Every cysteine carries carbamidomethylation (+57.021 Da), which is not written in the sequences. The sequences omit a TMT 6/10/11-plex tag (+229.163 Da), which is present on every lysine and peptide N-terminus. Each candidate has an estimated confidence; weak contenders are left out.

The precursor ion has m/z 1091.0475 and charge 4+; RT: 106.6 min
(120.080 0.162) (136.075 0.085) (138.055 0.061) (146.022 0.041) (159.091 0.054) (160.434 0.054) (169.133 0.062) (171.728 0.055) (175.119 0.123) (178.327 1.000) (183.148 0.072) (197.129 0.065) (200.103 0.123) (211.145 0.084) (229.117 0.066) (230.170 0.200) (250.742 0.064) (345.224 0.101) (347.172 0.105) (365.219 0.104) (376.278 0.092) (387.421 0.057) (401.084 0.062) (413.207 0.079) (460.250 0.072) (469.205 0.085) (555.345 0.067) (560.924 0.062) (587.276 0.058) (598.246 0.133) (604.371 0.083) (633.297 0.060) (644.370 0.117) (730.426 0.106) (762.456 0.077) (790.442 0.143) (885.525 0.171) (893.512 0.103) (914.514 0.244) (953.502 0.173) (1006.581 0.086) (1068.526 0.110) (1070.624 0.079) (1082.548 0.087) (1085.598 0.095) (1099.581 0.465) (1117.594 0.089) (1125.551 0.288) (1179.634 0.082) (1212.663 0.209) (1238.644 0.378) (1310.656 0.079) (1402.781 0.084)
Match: AFVGWYN(deam)GLPENQELEPDLSCDTAVILGQGNVALDVAR, 0.90
Molecular formula: C190[13C]4H299N48[15N]O63S | Monoisotopic mass: 4360.1525 Da | Precursor error: +1.9 ppm | Source protein: NADPH:adrenodoxin oxidoreductase, mitochondrial (FDXR, P22570)
Peak identities:
  120.080 imm(F)
  136.075 imm(Y)
  159.091 imm(W)
  175.119 y1
  183.148 LP-CO internal
  211.145 LP internal
  229.117 DL internal
  230.170 cleaved tag
  345.224 y3
  460.250 y4
  469.205 PENQ internal
  598.246 PENQE internal
  604.371 b4
  644.370 y6
  790.442 b5
  953.502 b6
  1068.526 b7
  1082.548 y11-NH3
  1099.581 y11
  1125.551 b8
  1212.663 y12
  1238.644 b9

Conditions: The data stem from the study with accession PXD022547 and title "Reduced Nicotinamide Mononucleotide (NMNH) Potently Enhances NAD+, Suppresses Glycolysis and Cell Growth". Species: Homo sapiens. For digestion, trypsin was used. Instrument: Orbitrap Fusion Lumos, HCD.